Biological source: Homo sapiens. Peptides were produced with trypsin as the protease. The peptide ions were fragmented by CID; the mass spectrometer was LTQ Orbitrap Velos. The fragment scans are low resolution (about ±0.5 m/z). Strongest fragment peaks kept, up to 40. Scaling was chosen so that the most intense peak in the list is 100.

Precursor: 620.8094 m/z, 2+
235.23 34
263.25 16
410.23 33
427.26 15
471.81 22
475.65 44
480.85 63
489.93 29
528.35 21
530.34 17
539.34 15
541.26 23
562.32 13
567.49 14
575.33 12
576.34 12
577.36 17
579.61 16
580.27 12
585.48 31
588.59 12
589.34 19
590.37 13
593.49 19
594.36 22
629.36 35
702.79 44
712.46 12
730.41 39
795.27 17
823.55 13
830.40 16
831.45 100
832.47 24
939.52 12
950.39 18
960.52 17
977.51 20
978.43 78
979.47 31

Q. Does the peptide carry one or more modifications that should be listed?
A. Yes. To be listed: oxidation on M3 and a heavy SILAC label on R10.

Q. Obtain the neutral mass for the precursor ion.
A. Subtract 1.00728 from the m/z and multiply the result by 2: 1239.604 Da.

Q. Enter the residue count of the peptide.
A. A total of 10 residues.

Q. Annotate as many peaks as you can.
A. [(427.26, "y3"), (528.35, "y4"), (629.36, "y5"), (730.41, "y6"), (831.45, "y7"), (978.43, "y8"), (489.93, "y8++"), (539.34, "y9++"), (263.25, "b2"), (410.23, "b3"), (960.52, "y8-H2O"), (594.36, "b5-H2O"), (235.23, "a2"), (832.47, "y7 isotope"), (979.47, "y8 isotope")]

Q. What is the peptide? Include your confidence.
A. YVM[Oxidation]TTTTLER[Label:13C(6)15N(4)]
Confidence: confident
Runners-up: none found

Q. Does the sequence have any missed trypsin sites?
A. No site was missed.

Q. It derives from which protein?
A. Eukaryotic translation initiation factor 2 subunit 1 (EIF2S1, P05198), residues 235 to 244.

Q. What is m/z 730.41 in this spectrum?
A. That's y6 at m/z 730.41, in other words the last 6 residues (TTTLER), charge 1+.

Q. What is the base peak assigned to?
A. The identity of the m/z 831.45 peak is y7: the last 7 residues (TTTTLER), charge 1+.